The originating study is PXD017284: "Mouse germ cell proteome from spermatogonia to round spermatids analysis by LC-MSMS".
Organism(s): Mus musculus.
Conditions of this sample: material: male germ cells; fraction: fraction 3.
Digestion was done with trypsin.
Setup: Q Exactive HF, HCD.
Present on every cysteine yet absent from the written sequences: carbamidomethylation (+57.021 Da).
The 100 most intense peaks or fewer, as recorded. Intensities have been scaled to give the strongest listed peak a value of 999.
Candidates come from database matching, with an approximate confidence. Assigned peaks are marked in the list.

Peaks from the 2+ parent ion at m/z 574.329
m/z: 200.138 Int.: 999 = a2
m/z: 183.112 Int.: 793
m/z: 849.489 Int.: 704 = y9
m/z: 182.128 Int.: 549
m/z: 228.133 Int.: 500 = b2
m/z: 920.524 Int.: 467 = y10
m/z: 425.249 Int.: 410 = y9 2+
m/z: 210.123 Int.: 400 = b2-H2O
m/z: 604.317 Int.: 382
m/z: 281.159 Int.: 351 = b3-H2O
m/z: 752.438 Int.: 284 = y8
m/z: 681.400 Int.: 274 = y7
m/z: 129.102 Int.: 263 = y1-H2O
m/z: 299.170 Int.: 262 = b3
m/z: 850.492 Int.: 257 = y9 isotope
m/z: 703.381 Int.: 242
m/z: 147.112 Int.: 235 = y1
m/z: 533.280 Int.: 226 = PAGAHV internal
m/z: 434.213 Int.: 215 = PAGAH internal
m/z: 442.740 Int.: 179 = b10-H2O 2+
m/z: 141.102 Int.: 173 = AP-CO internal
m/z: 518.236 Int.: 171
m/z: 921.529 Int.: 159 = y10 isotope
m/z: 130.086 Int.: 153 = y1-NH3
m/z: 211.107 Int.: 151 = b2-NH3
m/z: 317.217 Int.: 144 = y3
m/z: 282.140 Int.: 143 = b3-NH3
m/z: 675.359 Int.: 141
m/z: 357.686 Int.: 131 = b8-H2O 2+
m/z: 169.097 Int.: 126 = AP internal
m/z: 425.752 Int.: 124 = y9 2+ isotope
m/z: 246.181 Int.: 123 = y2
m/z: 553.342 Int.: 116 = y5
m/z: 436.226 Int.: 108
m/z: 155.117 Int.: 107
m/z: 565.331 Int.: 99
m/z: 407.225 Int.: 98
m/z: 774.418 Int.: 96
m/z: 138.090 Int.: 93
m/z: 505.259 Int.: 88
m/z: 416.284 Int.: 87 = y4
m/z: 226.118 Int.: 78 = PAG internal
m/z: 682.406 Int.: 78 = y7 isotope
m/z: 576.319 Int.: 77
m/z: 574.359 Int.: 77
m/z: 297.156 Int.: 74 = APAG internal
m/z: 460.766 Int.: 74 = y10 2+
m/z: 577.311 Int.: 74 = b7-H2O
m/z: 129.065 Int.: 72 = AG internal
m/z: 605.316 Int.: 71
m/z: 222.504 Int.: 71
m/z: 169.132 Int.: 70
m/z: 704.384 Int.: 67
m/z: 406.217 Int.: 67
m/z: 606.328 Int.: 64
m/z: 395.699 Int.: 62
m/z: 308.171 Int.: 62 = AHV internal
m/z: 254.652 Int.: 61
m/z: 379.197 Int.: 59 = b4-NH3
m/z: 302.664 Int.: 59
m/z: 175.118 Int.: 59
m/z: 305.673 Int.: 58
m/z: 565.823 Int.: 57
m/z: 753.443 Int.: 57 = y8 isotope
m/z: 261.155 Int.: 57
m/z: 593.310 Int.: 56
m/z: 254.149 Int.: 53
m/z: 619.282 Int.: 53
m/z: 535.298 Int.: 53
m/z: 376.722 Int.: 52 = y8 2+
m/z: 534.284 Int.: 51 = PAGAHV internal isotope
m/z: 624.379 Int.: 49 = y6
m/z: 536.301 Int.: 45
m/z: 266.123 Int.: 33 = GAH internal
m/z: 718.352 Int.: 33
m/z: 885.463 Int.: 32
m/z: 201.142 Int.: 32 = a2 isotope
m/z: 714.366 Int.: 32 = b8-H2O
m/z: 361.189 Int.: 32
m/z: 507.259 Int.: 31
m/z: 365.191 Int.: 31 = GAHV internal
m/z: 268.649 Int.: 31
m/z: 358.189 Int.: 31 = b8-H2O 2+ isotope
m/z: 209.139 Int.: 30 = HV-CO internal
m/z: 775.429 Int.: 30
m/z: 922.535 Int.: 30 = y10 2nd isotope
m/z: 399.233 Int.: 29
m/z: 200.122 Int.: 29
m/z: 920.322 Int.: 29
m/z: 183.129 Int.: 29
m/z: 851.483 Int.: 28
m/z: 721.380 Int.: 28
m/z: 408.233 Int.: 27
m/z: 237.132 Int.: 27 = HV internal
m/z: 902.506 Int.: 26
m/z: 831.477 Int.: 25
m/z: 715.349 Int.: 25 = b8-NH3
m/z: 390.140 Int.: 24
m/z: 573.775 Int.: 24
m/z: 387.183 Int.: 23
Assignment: QVAPAGAHVAVK [near certain]
Monoisotopic mass: 1146.6509 Da | Share of listed intensity explained: 65% | Bonds covered: 10 of 11 | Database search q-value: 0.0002 | From protein: Polynucleotide 5'-hydroxyl-kinase NOL9 (Nol9, Q3TZX8) | Neutral mass: 1146.643 Da
Looks chimeric with: RELHGQSPVVTPCNK, 3+, precursor 574.63. Ions: y2 261.155, b3 399.233, y4 518.236, b5 593.310, y5 619.282, y6 718.352